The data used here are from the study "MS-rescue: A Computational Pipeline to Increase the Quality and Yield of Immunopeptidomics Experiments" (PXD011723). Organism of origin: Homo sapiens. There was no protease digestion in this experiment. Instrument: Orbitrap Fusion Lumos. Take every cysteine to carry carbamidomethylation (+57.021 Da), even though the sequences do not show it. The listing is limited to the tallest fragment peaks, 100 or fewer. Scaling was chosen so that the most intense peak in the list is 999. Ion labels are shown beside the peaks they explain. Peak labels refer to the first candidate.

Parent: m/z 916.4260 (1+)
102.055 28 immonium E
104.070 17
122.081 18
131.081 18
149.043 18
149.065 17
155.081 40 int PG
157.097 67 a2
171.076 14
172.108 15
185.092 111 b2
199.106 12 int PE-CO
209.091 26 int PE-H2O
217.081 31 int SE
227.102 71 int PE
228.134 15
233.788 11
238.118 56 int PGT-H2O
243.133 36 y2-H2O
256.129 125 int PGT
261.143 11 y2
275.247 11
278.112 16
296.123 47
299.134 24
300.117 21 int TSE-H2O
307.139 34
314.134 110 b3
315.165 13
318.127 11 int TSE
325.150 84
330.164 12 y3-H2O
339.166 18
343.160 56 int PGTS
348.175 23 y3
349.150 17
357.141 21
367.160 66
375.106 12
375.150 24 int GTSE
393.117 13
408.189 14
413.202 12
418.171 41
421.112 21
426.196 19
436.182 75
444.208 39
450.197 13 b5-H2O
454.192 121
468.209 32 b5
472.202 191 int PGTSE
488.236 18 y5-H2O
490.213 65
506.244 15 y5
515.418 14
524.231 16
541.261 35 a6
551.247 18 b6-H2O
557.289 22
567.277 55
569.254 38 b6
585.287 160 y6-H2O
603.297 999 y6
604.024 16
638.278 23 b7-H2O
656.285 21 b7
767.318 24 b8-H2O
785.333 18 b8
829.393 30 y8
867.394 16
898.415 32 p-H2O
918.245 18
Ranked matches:
- SPEPGTSEL [0.99]
Calculated mass: 915.4185 Da
Mass error: +0.2 ppm
Intensity explained: 70%
Cleavages seen: 8 of 8
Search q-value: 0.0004
Order taken from the database: none